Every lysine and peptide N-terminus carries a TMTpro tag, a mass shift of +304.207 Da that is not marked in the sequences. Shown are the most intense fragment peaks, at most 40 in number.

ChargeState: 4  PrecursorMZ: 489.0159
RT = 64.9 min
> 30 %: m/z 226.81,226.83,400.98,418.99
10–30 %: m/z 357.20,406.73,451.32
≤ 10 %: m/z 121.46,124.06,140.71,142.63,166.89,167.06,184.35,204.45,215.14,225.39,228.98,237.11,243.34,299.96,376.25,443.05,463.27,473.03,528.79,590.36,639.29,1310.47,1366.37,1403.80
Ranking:
1) AAHEVLMEMGEK (90%)
PTMs: only the fixed ones | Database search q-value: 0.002 | Order taken from the database: A2-E4, E8-E11
Interpreted peaks:
ion	m/z
y1+	451.32
b1+	376.25
b4++	357.20
b5++	406.73
b6++	463.27
b7++	528.79

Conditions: Proteins were subjected to digestion with trypsin. Instrument: Orbitrap Fusion Lumos.